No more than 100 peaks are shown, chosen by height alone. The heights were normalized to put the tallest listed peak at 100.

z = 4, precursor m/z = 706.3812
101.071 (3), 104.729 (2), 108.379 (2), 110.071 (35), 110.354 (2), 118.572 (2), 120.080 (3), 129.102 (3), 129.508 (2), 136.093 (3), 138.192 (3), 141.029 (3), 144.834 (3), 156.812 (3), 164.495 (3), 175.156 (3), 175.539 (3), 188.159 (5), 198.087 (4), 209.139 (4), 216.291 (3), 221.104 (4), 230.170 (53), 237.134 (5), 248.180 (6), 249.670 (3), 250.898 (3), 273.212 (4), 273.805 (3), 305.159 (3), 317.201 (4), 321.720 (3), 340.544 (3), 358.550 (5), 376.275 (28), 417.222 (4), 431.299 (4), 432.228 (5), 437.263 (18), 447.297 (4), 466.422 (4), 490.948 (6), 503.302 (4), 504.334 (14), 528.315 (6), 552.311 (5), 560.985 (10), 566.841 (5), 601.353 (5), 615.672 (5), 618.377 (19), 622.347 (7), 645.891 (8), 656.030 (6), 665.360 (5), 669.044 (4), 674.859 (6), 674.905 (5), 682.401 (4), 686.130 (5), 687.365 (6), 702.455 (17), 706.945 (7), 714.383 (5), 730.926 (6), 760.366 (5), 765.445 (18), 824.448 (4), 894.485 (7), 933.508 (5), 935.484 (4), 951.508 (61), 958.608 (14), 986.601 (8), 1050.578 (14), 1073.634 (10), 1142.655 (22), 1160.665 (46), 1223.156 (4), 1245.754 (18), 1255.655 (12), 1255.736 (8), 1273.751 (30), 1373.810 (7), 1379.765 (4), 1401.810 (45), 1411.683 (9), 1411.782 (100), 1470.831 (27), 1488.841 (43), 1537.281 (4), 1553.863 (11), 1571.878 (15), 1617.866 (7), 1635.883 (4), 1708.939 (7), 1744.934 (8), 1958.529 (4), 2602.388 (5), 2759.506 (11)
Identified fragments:
* 376.275 = y1 +K[TMT6plex]
* 504.334 = y2 +Q
* 618.377 = y3 +N
* 765.445 = y4 +F
* 894.485 = y5 +E
* 951.508 = y6 +G
* 1050.578 = y7 +V
* 702.455 = b2 +[TMT6plex]-K[TMT6plex]D
* 437.263 = b4 2+ +GN
* 986.601 = b5 +I
* 1073.634 = b6 +S
* 1160.665 = b7 +S
* 1273.751 = b8 +I
* 1401.810 = b9 +Q
* 1488.841 = b10 +S
* 1635.883 = b11 +M[Oxidation]
* 601.353 = y3-NH3
* 528.315 = b6-H2O 2+
* 1142.655 = b7-H2O
* 1255.736 = b8-H2O
* 1470.831 = b10-H2O
* 1571.878 = b11-CH4SO
* 1617.866 = b11-H2O
* 1708.939 = b12-CH4SO
* 958.608 = a5
* 1245.754 = a8
* 1373.810 = a9
* 209.139 = int(HV-CO)
* 237.134 = int(HV)
* 101.071 = Imm-Q
* 110.071 = Imm-H
* 120.080 = Imm-F
* 230.170 = tag ion
Proposed peptides:
  [TMT6plex]-K[TMT6plex]DGNISSIQSM[Oxidation]HVGEFNQK[TMT6plex] (high)
Modifications: a TMT 6/10/11-plex tag on the N-terminus, a TMT 6/10/11-plex tag on K1, oxidation on M11 and a TMT 6/10/11-plex tag on K19
Monoisotopic mass: 2821.5001 Da
Matched intensity: 60%
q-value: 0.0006
Protein: Solute carrier family 12 member 1 (Slc12a1, P55014)
Position in protein: 872-890
Species: Mus musculus
Observed mass: 2821.496 Da

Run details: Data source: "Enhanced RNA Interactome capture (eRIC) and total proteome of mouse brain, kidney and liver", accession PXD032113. Sample from Mus musculus. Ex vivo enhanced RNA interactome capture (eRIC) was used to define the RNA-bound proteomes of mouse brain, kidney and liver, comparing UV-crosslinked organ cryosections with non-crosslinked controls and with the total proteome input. Sample conditions: strain: C57BL/6J; genotype: wild type. Proteins were cut into peptides with trypsin. What were the spectra measured on? Orbitrap Fusion Lumos.